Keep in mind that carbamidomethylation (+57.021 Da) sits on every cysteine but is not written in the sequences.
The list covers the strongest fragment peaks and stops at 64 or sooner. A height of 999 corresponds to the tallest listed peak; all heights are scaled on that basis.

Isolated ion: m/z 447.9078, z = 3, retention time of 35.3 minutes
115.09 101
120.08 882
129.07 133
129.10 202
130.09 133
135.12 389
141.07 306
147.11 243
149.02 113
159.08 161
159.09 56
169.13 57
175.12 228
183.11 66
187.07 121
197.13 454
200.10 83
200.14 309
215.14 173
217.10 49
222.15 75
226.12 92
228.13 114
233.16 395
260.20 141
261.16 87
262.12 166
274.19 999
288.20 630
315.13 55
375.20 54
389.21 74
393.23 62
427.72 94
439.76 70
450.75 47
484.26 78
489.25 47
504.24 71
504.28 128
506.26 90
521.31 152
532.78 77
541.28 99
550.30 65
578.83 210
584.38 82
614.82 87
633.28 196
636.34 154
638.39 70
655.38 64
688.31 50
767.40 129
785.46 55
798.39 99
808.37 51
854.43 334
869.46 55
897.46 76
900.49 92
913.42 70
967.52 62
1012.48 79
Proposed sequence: KMAHPAMFPRR
Match probability: 80%
Not ruled out: LTNAGYDYLALK, 5%
The fragments do not clearly separate these candidates.
Measured neutral mass: 1340.702 Da
Peak annotations (first sequence): 120.08 = imm(F); 175.12 = y1; 226.12 = b4-NH3++; 375.20 = b7-H2O++; 389.21 = y6++; 506.26 = b9++; 636.34 = b6; 767.40 = b7; 897.46 = b8-NH3

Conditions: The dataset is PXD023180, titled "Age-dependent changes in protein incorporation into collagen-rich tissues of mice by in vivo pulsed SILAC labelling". Sampled organism(s): Mus musculus. Proteins were subjected to digestion with trypsin. Peptide fragmentation: HCD.